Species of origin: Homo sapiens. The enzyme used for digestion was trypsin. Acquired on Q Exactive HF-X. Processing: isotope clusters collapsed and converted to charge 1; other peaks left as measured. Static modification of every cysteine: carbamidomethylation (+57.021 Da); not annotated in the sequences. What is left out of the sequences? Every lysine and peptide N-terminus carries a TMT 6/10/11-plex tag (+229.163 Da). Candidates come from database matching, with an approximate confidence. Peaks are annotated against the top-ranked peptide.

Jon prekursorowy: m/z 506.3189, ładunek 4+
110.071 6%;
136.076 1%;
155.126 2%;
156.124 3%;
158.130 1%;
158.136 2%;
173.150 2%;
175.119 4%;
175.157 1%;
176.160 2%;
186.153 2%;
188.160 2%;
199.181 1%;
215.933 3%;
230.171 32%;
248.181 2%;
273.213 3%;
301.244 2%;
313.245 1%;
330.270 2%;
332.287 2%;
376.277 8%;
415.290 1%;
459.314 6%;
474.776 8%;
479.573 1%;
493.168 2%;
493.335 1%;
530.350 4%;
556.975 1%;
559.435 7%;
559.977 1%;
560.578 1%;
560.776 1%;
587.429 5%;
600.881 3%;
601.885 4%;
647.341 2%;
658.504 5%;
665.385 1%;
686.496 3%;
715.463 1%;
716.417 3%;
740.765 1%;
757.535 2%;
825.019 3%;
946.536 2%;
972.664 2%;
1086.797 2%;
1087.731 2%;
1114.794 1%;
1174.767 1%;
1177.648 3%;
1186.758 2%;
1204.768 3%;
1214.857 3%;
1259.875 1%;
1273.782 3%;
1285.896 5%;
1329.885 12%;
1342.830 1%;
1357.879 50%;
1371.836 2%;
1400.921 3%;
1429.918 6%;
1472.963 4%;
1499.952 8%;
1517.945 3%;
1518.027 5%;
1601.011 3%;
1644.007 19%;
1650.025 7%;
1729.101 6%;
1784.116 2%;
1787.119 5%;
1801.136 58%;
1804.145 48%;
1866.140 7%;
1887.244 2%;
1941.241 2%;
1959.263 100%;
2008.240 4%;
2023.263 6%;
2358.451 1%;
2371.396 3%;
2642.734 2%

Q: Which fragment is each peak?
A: 376.277 is y1, 665.385 is y4, 587.429 is b1, 686.496 is b2, 757.535 is b3, 1114.794 is b4, 1357.879 is b6, 1499.952 is b8, 459.314 is y2-64, 530.350 is y3-64, 716.417 is y5-64, 1371.836 is y9-64, 559.435 is a1, 658.504 is a2, 1086.797 is a4, 1329.885 is a6, 230.171 is tag ion

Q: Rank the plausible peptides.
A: KVAKQDAAM(ox)K 0.99

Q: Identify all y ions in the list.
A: y1 and y4.

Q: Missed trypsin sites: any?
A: The sequence shows 2: after K1 and K4.

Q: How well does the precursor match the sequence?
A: The error is -0.7 ppm relative to the theoretical m/z of 506.3192.